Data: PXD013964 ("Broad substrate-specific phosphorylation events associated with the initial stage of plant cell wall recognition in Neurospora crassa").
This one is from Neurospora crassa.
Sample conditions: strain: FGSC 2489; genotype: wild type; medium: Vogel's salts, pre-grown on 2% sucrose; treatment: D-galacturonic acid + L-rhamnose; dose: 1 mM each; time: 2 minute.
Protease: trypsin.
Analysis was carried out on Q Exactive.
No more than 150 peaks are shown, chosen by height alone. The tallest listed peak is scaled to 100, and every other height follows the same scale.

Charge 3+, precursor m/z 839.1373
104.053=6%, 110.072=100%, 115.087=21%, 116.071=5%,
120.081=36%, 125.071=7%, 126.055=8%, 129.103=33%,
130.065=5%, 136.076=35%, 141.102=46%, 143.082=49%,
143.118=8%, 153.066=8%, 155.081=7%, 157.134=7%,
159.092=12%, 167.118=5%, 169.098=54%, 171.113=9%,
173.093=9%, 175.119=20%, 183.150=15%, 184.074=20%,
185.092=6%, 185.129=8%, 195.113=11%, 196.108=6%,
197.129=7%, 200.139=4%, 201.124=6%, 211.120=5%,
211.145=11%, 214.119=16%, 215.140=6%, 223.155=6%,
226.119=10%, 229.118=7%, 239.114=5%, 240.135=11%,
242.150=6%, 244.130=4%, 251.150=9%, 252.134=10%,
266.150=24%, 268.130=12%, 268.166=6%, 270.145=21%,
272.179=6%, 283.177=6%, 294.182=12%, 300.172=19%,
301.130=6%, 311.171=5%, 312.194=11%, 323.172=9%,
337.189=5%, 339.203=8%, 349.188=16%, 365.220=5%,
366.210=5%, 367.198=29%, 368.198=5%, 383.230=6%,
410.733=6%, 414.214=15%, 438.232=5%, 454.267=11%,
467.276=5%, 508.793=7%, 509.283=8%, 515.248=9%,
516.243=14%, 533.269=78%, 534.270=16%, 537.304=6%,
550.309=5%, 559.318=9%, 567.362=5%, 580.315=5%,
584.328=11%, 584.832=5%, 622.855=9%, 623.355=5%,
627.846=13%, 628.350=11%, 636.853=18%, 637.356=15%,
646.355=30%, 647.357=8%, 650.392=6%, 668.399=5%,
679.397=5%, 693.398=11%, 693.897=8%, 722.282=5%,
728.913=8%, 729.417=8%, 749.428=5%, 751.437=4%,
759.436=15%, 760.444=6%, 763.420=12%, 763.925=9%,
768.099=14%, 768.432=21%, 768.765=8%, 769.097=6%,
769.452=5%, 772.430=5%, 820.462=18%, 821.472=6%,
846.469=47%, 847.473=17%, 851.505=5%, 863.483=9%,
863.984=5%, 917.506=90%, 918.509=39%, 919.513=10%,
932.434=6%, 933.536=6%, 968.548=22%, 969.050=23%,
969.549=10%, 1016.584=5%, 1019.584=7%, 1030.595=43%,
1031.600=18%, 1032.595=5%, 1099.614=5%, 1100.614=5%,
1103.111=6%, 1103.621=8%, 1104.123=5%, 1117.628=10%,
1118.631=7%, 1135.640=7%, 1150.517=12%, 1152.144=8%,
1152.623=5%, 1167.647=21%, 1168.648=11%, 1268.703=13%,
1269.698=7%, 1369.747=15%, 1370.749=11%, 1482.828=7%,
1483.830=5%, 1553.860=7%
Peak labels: y1 +R at 175.119, y5 at 533.269, y6 +L at 646.355, y7 +L at 759.436, y8 +S at 846.469, y9 +A at 917.506, y10 +L at 1030.595, y11 +H at 1167.647, y11^2+ at 584.328, y12 +T at 1268.703, y13 +T at 1369.747, y14 +L at 1482.828, y15 +A at 1553.860, y17^2+ +TA at 863.483, y19^2+ +PL at 968.548, y22^2+ +PAT at 1103.111, y23^3+ +P at 768.099, b2 +AA at 143.082, b3 +A at 214.119, b4 +P at 311.171, b7 +PAT at 580.315, y5-17 at 516.243, b2-18 at 125.071, b3-18 at 196.108, b9-18 at 772.430, a2 at 115.087, a4 at 283.177, int(AP-28) at 141.102, int(AT-18) at 155.081, int(AL-28) at 157.134, int(PP-28) at 167.118, int(AP) at 169.098, int(AT) at 173.093, int(PL-28) at 183.150, int(PS) at 185.092, int(AL) at 185.129, int(PP) at 195.113, int(LT-18) at 197.129, int(SL) at 201.124, int(TH-28) at 211.120, int(PL) at 211.145, int(LT) at 215.140, int(HL-28) at 223.155, int(TAA-18) at 226.119, int(TH) at 239.114, int(AAP) at 240.135, int(TAA) at 244.130, int(HL) at 251.150, int(PAT-18) at 252.134, int(APP) at 266.150, int(PAT) at 270.145, int(TPL-18) at 294.182, int(TPL) at 312.194, int(AAPP) at 337.189, int(PPAT) at 367.198, int(ATPL) at 383.230, int(PLTAA) at 454.267, imm(H) at 110.072, int(PPAT) M+1 at 368.198, y5 M+1 at 534.270, y11^2+ M+1 at 584.832, y6 M+1 at 647.357, y7 M+1 at 760.444, y23^3+ M+1 at 768.432, y23^3+ M+2 at 768.765, y23^3+ M+3 at 769.097, y8 M+1 at 847.473, y17^2+ M+1 at 863.984, y9 M+1 at 918.509, y9 M+2 at 919.513, y19^2+ M+1 at 969.050, y19^2+ M+2 at 969.549, y10 M+1 at 1031.600, y10 M+2 at 1032.595, y22^2+ M+1 at 1103.621, y22^2+ M+2 at 1104.123, y11 M+1 at 1168.648, y12 M+1 at 1269.698, y13 M+1 at 1370.749, y14 M+1 at 1483.830
Peptide: AAAPPATPLTAALTTHLASLLPSSSR 0.99
Error: +3.8 ppm
Explained intensity: 67%
Bonds covered: 17 of 25
Species: Neurospora crassa
Observed mass: 2514.390 Da